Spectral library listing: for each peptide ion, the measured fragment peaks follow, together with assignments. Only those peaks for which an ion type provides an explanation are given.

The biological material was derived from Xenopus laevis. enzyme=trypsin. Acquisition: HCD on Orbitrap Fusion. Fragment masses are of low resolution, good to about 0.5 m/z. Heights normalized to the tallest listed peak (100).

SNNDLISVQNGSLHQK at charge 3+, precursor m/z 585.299
129.1	100 <y1-H2O+>
147.1	41 <y1+>
202.1	34 <b2+>
263.2	31 <y4++>
412.3	28 <y3+>
456.1	28 <y8++>
549.4	49 <y10++>
605.9	64 <y11++>
669.2	36 <y6+>
783.4	57 <y7+>
784.4	25 <y7+ isotope>
804.4	23 <b15++>
893.4	14 <y8-H2O+>
894.4	38 <y8-NH3+>
895.5	14 <y8-NH3+ isotope>
911.5	23 <y8+>
912.5	17 <y8+ isotope>
1010.5	14 <y9+>
1097.5	49 <y10+>
1098.5	27 <y10+ isotope>
1193.6	6 <y11-NH3+>
1210.8	5 <y11+>
Chance of being right: 99%

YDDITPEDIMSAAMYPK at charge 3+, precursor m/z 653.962
129.1	45 <y1-H2O+>
136.2	63 <imm(Y)>
147.1	32 <y1+>
226.1	26 <y2-H2O+>
244.2	100 <y2+>
394.1	39 <b3+>
407.1	52 <y3+>
590.3	24 <b5-H2O+>
608.2	41 <b5+>
609.3	35 <y5+>
680.3	31 <y6+>
767.3	78 <y7+>
768.4	44 <y7+ isotope>
898.3	62 <y8+ or b16-H2O++>
949.5	15 <b8+>
1044.4	15 <b9-H2O+>
1062.3	21 <b9+>
Chance of being right: 99%